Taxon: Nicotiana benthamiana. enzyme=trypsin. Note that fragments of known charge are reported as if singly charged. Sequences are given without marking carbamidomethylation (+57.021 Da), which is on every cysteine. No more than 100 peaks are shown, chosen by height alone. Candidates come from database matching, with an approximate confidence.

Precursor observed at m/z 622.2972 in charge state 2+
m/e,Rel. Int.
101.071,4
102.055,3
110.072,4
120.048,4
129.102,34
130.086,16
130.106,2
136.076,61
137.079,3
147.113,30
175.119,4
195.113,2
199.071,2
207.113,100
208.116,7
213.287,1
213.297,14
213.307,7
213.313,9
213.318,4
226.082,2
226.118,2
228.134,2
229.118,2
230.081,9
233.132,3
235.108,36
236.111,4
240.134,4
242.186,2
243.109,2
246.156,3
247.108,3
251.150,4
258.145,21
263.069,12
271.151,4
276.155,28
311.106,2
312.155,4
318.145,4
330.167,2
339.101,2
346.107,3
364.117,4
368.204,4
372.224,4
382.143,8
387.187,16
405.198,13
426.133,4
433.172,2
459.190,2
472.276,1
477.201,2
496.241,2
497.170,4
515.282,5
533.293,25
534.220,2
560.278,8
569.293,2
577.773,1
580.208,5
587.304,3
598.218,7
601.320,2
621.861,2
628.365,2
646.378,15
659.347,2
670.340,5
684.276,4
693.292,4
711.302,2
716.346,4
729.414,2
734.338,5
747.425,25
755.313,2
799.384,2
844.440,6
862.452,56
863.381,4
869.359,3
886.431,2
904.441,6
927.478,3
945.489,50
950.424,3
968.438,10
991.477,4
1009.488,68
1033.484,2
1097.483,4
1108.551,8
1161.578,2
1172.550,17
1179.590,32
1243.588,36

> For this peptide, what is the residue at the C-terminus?
K = lysine.

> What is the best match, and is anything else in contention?
AYM(+15.99)DTIKEEK (confidence 99%)

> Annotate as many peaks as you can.
207.113  a2
1009.488  y8
136.076  Y immonium
862.452  y7
945.489  y8-CH4SO
1243.588  prec
235.108  b2
129.102  y1-H2O
147.113  y1
276.155  y2
747.425  y6
533.293  y4
258.145  y2-H2O
1172.550  y9
130.086  y1-NH3
387.187  y3-H2O
646.378  y5
405.198  y3
263.069  int. M(+15.99)D
968.438  b8
382.143  b3
1108.551  y9-CH4SO
208.116  a2 iso1
598.218  b5
844.440  y7-H2O
904.441  b8-CH4SO
580.208  b5-H2O
515.282  y4-H2O
497.170  b4
426.133  int. YM(+15.99)D
318.145  b3-CH4SO
1097.483  b9
364.117  int. M(+15.99)DT
236.111  b2 iso1
693.292  b6-H2O
312.155  int. DTI-H2O
991.477  y8-H2O
346.107  int. M(+15.99)DT-H2O
137.079  Y immonium iso1
950.424  b8-H2O
102.055  E immonium
729.414  y6-H2O
1033.484  b9-CH4SO
711.302  b6
628.365  y5-H2O
496.241  y8-H2O 2+
311.106  int. YM(+15.99)
477.201  int. M(+15.99)DTI
330.167  int. DTI
534.220  b5-CH4SO
130.106  y1-H2O iso1
242.186  int. IK
433.172  b4-CH4SO
577.773  y9-H2O 2+
472.276  int. TIKE

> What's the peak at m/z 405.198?
The ion y3 gives the peak at m/z 405.198; it corresponds to the last 3 residues (EEK), charge 1+.

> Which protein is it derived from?
Eukaryotic translation initiation factor 5B (LOC104236592, A0A1U7XD98, Nicotiana sylvestris), residues 1239 to 1248; it is shared, with other genes numbering 2.